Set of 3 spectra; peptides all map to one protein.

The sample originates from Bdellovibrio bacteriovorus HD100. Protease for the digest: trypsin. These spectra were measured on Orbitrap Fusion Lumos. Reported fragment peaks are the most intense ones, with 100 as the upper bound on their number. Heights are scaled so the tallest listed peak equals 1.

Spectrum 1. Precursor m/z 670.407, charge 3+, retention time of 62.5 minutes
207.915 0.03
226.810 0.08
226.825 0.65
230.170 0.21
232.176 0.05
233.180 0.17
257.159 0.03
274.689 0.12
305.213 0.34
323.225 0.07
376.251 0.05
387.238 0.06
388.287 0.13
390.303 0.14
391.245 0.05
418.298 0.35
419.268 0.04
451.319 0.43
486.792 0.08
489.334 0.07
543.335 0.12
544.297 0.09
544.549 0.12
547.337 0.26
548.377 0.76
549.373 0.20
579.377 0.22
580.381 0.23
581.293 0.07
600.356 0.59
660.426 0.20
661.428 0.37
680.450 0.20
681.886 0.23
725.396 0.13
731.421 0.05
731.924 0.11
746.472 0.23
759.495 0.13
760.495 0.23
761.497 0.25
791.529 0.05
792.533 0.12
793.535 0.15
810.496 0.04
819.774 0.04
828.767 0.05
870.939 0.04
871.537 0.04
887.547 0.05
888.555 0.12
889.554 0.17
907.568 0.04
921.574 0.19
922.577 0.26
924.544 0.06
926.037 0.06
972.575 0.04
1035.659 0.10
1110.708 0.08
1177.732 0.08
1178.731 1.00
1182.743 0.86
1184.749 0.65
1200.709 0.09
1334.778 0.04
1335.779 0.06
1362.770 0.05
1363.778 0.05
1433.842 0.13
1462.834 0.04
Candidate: (tmtpro)-RLPAETINYVPK(tmtpro)
Certainty: near certain
Fragment assignments: 274.689 y2^2, 305.213 cleaved tag, 451.319 y1, 486.792 b6^2, 543.335 b7^2, 548.377 y2, 600.356 b8^2, 681.886 b9^2, 731.421 b10^2, 810.496 y4, 871.537 b5, 924.544 y5, 972.575 b6, 1334.778 a9, 1335.779 a9 iso1, 1362.770 b9, 1363.778 b9 iso1

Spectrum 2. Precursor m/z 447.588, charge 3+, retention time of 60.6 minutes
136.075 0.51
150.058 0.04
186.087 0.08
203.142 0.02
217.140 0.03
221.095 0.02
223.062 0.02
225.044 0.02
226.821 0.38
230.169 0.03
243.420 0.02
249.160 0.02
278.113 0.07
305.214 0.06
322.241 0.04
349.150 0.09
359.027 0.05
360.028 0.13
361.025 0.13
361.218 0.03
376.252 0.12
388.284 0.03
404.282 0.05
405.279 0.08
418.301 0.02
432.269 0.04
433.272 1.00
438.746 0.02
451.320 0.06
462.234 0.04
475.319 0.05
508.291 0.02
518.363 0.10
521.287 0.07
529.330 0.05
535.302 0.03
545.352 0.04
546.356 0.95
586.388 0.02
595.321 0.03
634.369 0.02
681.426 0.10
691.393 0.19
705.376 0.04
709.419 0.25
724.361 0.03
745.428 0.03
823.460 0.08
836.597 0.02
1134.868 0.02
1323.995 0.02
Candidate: (tmtpro)-VAAAESFVSR
Certainty: near certain
Fragment assignments: 305.214 cleaved tag, 361.218 y3, 404.282 b1, 475.319 b2, 508.291 y4, 518.363 a3, 546.356 b3, 595.321 y5, 724.361 y6

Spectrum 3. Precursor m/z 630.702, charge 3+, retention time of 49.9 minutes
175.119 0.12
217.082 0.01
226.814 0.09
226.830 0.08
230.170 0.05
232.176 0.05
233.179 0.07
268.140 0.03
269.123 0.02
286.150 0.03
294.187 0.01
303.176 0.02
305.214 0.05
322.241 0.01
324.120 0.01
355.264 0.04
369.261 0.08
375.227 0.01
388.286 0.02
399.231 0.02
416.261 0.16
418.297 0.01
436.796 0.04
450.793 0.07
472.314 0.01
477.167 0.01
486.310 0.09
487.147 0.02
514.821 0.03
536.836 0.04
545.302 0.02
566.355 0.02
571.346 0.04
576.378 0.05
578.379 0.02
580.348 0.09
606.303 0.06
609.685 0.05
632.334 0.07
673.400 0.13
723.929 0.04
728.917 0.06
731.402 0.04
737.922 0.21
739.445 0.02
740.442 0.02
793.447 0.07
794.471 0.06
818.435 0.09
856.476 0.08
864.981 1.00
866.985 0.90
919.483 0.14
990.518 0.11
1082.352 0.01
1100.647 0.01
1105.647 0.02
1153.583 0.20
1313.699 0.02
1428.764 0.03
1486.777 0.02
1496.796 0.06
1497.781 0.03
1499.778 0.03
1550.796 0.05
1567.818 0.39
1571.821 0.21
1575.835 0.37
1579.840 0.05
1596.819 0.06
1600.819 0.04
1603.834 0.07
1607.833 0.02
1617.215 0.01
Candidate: (tmtpro)-K(tmtpro)YATSVSELQR
Certainty: near certain
Fragment assignments: 175.119 y1, 286.150 y2-NH3, 303.176 y2, 305.214 cleaved tag, 369.261 b1^2, 399.231 y3-NH3, 416.261 y3, 450.793 b2^2, 486.310 b3^2, 536.836 b4^2, 545.302 y4, 571.346 b5-H2O^2, 580.348 b5^2, 632.334 y5, 673.400 b7^2, 728.917 b8-H2O^2, 731.402 y6, 737.922 b8^2, 794.471 b9^2, 818.435 y7, 919.483 y8, 990.518 y9, 1153.583 y10

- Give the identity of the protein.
  Membrane-bound lytic murein transglycosylase D (mltD, Q6MNV5).

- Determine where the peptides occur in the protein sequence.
  RLPAETINYVPK (214-225), VAAAESFVSR (310-319), KYATSVSELQR (424-434).

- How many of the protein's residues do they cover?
  They account for 33 of the protein's 526 residues (6%).